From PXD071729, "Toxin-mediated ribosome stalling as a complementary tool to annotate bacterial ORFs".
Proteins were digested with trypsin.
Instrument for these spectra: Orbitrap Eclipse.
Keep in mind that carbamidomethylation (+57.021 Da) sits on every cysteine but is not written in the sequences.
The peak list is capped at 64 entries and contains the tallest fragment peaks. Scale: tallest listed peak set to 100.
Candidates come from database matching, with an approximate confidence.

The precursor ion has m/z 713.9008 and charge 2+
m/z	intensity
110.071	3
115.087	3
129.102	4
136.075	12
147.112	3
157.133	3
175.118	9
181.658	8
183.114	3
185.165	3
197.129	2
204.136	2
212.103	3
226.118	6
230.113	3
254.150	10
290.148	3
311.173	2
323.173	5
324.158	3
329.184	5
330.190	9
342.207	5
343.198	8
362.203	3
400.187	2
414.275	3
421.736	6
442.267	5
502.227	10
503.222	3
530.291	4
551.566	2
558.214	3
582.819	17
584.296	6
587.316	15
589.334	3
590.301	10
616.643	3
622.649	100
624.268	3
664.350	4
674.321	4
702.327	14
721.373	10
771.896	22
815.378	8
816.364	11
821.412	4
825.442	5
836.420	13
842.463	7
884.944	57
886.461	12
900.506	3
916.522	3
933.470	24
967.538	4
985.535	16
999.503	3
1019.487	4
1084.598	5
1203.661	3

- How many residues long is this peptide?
  The peptide is 16 residues long.

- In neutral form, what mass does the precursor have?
  1425.787 Da. Working: subtract the proton mass 1.00728 from the m/z, then multiply by 2.

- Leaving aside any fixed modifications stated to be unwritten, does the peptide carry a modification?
  No, none.

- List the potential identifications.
  - LSAAVVAIDGPAGTGK - firm, 99%

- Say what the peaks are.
  129.10 (y1-H2O+) | 147.11 (y1+) | 183.11 (b2-H2O+) | 204.14 (y2+) | 254.15 (b3-H2O+) | 343.20 (b4+) | 362.20 (y4+) | 442.27 (b5+) | 530.29 (y6+) | 587.32 (y7+) | 886.46 (y10+) | 967.54 (y11-H2O+) | 985.54 (y11+) | 1084.60 (y12+)

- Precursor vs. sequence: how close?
  The m/z calculates to 713.8986, so the error is +3.0 ppm.

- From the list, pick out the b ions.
  b4 and b5.

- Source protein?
  Cytidylate kinase (cmk, P9WPA9), residues 4 to 19.

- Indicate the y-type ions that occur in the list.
  y1, y2, y4, y6, y7, y10, y11 and y12.